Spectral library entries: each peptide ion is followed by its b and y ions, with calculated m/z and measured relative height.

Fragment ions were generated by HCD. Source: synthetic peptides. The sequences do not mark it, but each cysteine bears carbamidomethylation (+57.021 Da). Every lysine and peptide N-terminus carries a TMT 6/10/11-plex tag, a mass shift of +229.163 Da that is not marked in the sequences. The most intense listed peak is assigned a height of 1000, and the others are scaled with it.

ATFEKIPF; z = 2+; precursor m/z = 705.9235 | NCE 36
166.086 <10> <y(1)>
263.139 <210> <y(2)>
301.207 <170> <b(1)>
402.255 <140> <b(2)>
518.316 <1000> <b(5)²⁺>
549.323 <90> <b(3)>
574.858 <860> <b(6)²⁺>
623.384 <40> <b(7)²⁺>
678.366 <260> <b(4)>
733.481 <70> <y(4)>
862.524 <70> <y(5)>
1009.592 <70> <y(6)>
1035.624 <140> <b(5)>
1110.640 <100> <y(7)>
1148.708 <70> <b(6)>

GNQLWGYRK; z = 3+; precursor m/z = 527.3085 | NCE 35
287.192 <62> <b(1)>
348.224 <31> <y(3)²⁺>
376.276 <500> <y(1)>
376.734 <62> <y(4)²⁺>
401.235 <156> <b(2)>
469.774 <94> <y(5)²⁺>
526.316 <94> <y(6)²⁺>
529.293 <1000> <b(3)>
590.345 <125> <y(7)²⁺>
602.825 <125> <b(8)²⁺>
642.377 <875> <b(4)>
647.367 <125> <y(8)²⁺>
752.462 <94> <y(4)>
828.457 <125> <b(5)>
885.478 <156> <b(6)>
938.541 <94> <y(5)>
1048.541 <62> <b(7)>
1051.625 <62> <y(6)>

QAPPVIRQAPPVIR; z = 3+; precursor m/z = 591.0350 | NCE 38
175.119 <1000> <y(1)>
242.666 <10> <y(4)²⁺>
288.203 <50> <y(2)>
291.192 <110> <y(5)²⁺>
358.229 <430> <b(1)>
387.271 <10> <y(3)>
429.266 <780> <b(2)>
468.791 <40> <y(8)²⁺>
484.324 <90> <y(4)>
496.316 <210> <b(7)²⁺>
525.333 <30> <y(9)²⁺>
526.319 <80> <b(3)>
560.345 <160> <b(8)²⁺>
574.867 <10> <y(10)²⁺>
581.377 <410> <y(5)>
595.864 <590> <b(9)²⁺>
623.393 <40> <y(11)²⁺>
644.390 <110> <b(10)²⁺>
652.414 <160> <y(6)>
671.919 <240> <y(12)²⁺>
692.917 <90> <b(11)²⁺>
707.438 <200> <y(13)²⁺>
722.440 <250> <b(5)>
742.451 <330> <b(12)²⁺>
780.473 <170> <y(7)>
798.993 <100> <b(13)²⁺>
835.524 <40> <b(6)>

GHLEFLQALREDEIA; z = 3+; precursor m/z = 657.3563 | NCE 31
203.139 <80> <y(2)>
269.171 <50> <b(3)²⁺>
333.692 <430> <b(4)²⁺>
407.226 <510> <b(5)²⁺>
424.251 <140> <b(2)>
463.768 <140> <b(6)²⁺>
527.798 <130> <b(7)²⁺>
537.335 <50> <b(3)>
563.316 <90> <b(8)²⁺>
666.377 <140> <b(4)>
697.909 <30> <b(10)²⁺>
732.352 <30> <y(6)>
762.430 <30> <b(11)²⁺>
813.446 <90> <b(5)>
819.944 <180> <b(12)²⁺>
845.436 <50> <y(7)>
884.465 <1000> <b(13)²⁺>
916.473 <100> <y(8)>
926.530 <50> <b(6)>
941.007 <40> <b(14)²⁺>
1044.532 <120> <y(9)>
1157.616 <40> <y(10)>
1304.684 <30> <y(11)>